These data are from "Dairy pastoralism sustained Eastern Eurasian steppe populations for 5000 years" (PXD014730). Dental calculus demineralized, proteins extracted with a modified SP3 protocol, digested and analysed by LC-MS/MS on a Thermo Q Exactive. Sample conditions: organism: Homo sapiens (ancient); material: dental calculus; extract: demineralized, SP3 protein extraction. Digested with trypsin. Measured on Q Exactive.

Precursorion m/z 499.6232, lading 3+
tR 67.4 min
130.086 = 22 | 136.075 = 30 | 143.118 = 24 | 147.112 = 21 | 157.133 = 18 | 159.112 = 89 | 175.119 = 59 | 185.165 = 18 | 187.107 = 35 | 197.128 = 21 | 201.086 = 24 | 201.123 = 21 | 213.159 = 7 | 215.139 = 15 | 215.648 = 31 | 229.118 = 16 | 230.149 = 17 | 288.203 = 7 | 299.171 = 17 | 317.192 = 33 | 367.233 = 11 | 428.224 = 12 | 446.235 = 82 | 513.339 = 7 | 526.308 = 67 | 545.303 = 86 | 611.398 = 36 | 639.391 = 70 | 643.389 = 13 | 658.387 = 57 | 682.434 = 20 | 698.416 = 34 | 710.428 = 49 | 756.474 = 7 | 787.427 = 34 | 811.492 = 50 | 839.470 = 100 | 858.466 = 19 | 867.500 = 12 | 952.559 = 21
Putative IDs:
1. RLAGAGLAELVEAAR - 99%
Modifications: none
Monoisotopic mass: 1495.8471 Da
Error: +0.5 ppm
Bond coverage: 8 of 14
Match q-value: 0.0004
Order not fixed by the main ion series: R1-G6
Matched peaks:
mz,ion
175.119,y1
185.165,internal LV-CO
201.086,internal AE
201.123,internal VE-CO
213.159,internal LV
229.118,internal VE
299.171,internal GAGL
317.192,y3
428.224,y4-H2O
446.235,y4
526.308,b6
545.303,y5
611.398,a7
639.391,b7
658.387,y6
682.434,a8
710.428,b8
787.427,y7
839.470,b9
858.466,y8
952.559,b10